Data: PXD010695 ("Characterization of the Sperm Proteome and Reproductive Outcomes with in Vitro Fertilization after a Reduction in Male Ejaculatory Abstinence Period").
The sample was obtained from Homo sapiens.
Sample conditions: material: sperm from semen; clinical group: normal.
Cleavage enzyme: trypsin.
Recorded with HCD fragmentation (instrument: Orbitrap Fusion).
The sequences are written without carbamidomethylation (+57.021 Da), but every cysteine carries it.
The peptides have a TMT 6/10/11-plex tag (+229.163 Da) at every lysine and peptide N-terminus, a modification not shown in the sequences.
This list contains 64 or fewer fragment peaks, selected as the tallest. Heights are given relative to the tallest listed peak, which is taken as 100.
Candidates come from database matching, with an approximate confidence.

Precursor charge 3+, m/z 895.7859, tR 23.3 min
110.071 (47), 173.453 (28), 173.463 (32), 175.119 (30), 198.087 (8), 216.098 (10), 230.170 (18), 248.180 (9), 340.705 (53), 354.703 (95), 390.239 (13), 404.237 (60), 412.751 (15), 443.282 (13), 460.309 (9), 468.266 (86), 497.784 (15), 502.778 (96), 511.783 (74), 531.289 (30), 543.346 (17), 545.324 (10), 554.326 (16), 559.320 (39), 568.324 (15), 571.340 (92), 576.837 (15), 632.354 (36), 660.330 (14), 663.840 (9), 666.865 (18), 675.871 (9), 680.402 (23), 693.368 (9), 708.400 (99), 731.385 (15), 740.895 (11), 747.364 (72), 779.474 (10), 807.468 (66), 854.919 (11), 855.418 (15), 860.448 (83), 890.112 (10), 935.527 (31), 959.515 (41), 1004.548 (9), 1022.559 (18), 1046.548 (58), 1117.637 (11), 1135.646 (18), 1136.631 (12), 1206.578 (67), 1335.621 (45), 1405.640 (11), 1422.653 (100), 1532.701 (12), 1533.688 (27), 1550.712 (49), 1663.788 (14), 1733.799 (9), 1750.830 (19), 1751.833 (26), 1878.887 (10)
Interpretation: VNQHVQSLQSECSVLSENLER, probability 0.99
Modified residues: only the fixed ones | Calculated mass: 2684.3391 Da | Backbone bonds with an ion: 17 of 20 | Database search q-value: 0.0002 | Species: Homo sapiens | Observed mass: 2684.336 Da | Stretches of unproven order: V1-N2, N18-E20
Labelled peaks:
| m/z | ion |
|---|---|
| 110.071 | immonium H |
| 175.119 | y1 |
| 198.087 | internal QS-H2O |
| 216.098 | internal QS |
| 230.170 | whole tag |
| 354.703 | b4^2+ |
| 404.237 | b5^2+ |
| 443.282 | b2 |
| 468.266 | b6^2+ |
| 502.778 | b7-H2O^2+ |
| 511.783 | b7^2+ |
| 531.289 | y4 |
| 543.346 | a3 |
| 559.320 | b8-H2O^2+ |
| 568.324 | b8^2+ |
| 571.340 | b3 |
| 632.354 | b9^2+ |
| 660.330 | y5 |
| 666.865 | b10-H2O^2+ |
| 675.871 | b10^2+ |
| 680.402 | a4 |
| 708.400 | b4 |
| 731.385 | b11-H2O^2+ |
| 747.364 | y6 |
| 779.474 | a5 |
| 807.468 | b5 |
| 854.919 | b13-H2O^2+ |
| 855.418 | b13-NH3^2+ |
| 860.448 | y7 |
| 890.112 | precursor-NH3^3+ |
| 935.527 | b6 |
| 959.515 | y8 |
| 1004.548 | b7-H2O |
| 1022.559 | b7 |
| 1046.548 | y9 |
| 1117.637 | b8-H2O |
| 1135.646 | b8 |
| 1206.578 | y10 |
| 1335.621 | y11 |
| 1422.653 | y12 |
| 1532.701 | y13-H2O |
| 1533.688 | y13-NH3 |
| 1550.712 | y13 |
| 1663.788 | y14 |
| 1733.799 | y15-NH3 |
| 1750.830 | y15 |
| 1751.833 | y15 13C |
| 1878.887 | y16 |